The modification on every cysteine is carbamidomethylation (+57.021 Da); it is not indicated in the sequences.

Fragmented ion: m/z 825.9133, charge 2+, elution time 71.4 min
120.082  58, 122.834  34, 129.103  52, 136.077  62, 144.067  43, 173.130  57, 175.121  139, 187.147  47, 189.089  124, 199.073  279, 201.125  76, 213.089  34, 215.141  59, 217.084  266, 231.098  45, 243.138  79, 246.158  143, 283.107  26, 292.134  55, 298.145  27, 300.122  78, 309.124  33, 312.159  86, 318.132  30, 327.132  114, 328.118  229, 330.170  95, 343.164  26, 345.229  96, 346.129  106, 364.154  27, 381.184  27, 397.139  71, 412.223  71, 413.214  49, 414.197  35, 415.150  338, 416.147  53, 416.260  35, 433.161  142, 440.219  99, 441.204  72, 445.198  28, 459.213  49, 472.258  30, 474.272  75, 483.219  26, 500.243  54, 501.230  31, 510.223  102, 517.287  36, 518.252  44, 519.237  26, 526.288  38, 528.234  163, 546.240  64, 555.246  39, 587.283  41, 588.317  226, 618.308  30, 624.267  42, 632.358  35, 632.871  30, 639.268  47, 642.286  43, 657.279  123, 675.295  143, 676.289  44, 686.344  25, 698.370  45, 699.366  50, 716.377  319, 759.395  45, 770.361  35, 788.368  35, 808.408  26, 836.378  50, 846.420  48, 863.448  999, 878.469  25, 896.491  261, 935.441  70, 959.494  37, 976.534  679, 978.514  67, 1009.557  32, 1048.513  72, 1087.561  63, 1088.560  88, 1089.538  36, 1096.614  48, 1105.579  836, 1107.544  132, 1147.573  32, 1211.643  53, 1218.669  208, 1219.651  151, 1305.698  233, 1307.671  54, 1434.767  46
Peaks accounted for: {"y1": 175.12, "y2": 246.16, "y3": 345.23, "y4": 474.27, "y5": 588.32, "y6": 716.38, "y7": 863.45, "y8": 976.53, "y9": 1105.58, "y10": 1218.67, "y11": 1305.70, "b2": 217.08, "b3": 346.13, "b4": 433.16, "b5": 546.24, "b6": 675.30, "b7": 788.37, "b8": 935.44, "y6-H2O": 698.37, "y7-NH3": 846.42, "y8-NH3": 959.49, "y9-H2O": 1087.56, "y9-NH3": 1088.56, "y13-H2O 2+": 759.40, "b2-H2O": 199.07, "b3-H2O": 328.12, "b4-H2O": 415.15, "b5-H2O": 528.23, "b6-H2O": 657.28, "b7-H2O": 770.36, "a2": 189.09, "a3": 318.13, "a5": 518.25, "internal SL-CO": 173.13, "internal SL": 201.13, "internal TE-H2O": 213.09, "internal LE-CO": 215.14, "internal TE": 231.10, "internal LE": 243.14, "internal ESL-H2O": 312.16, "internal ESL": 330.17, "internal NEV": 343.16, "internal ESLE": 459.21, "immonium F": 120.08}
Hits:
- DTESLEIFQNEVAR 0.99
Modifications: none
Theoretical neutral mass: 1649.7897 Da
Precursor error: +13.5 ppm
Taxon: Homo sapiens

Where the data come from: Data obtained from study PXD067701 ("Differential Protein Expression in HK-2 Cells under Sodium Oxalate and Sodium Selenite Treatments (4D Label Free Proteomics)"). The sample was obtained from Homo sapiens. Experimental condition: strain: HK-2; material: cells; treatment: sodium oxalate. Enzyme used for proteolysis: trypsin. Instrument: Q Exactive; fragmentation: HCD.